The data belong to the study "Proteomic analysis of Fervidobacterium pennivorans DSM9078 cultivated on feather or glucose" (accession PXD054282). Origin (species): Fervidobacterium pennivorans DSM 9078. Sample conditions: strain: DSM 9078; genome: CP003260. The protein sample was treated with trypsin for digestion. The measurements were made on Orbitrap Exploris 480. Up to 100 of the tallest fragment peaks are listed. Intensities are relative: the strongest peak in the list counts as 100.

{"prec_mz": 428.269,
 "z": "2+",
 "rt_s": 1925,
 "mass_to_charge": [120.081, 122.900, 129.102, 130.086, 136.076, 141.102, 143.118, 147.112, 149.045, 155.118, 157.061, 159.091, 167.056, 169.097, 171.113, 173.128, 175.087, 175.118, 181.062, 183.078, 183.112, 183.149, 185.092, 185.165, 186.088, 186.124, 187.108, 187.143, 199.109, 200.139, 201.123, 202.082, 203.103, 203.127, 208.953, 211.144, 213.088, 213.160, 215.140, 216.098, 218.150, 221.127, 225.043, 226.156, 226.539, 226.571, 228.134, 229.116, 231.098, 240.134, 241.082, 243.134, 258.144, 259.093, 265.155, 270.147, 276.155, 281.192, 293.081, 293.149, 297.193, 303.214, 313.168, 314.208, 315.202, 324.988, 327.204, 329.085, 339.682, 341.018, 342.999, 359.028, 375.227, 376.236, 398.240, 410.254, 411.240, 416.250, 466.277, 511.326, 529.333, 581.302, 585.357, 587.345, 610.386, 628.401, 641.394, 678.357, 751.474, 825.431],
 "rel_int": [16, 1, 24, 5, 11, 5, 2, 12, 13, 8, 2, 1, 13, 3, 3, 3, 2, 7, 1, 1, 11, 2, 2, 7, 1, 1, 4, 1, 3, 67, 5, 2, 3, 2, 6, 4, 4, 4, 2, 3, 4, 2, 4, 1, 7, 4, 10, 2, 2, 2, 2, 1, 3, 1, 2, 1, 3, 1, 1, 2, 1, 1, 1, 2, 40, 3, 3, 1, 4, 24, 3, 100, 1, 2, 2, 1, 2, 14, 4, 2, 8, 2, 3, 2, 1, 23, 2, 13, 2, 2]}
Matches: {"NIVITPAK": "99%"}
Modifications: none
Calculated monoisotopic mass: 854.5226 Da
Share of listed intensity explained: 38%
Bonds covered: 6 of 7
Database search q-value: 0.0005
Taxon: Fervidobacterium pennivorans
Measured neutral mass: 854.523 Da
Order not fixed by the main ion series: N1-I2
Fragment matches: a2 (200.139) | y3 (315.202) | y1-H2O (129.102) | y6 (628.401) | y4 (416.250) | y1 (147.112) | b2 (228.134) | y5 (529.333) | y1-NH3 (130.086) | y2-NH3 (201.123) | y2 (218.150) | b3 (327.204) | y5-H2O (511.326) | y4-H2O (398.240) | int. VIT (314.208) | y6-H2O (610.386) | y3-H2O (297.193)